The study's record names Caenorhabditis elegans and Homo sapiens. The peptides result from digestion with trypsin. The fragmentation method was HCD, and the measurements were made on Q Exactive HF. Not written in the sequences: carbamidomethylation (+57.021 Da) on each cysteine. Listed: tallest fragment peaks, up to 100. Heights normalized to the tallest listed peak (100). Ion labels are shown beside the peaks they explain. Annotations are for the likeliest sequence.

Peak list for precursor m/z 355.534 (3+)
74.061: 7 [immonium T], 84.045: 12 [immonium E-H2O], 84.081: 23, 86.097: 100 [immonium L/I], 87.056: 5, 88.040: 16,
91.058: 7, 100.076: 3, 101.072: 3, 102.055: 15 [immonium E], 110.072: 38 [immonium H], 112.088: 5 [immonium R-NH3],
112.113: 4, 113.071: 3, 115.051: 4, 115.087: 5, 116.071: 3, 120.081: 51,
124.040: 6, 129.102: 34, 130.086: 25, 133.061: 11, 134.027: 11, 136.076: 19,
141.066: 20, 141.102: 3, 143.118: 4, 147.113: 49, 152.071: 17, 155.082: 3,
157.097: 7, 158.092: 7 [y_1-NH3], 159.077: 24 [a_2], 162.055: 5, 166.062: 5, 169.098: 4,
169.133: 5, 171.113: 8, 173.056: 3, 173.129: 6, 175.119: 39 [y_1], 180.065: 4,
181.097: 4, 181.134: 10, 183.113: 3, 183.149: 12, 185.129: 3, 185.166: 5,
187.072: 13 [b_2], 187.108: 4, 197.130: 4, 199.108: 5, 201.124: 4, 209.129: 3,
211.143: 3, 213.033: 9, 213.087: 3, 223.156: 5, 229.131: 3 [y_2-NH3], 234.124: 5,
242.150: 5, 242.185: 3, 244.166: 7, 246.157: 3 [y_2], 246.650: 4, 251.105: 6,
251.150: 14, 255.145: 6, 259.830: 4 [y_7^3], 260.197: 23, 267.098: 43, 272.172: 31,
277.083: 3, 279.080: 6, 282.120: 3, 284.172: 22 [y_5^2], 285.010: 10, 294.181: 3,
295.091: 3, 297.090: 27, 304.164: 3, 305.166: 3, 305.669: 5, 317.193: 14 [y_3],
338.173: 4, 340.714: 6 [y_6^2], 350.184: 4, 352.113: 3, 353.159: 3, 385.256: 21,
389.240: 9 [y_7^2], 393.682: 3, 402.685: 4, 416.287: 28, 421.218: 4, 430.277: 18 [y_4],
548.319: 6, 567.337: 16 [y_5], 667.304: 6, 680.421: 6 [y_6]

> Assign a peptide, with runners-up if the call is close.
1) GETPLHLAAR | 0.99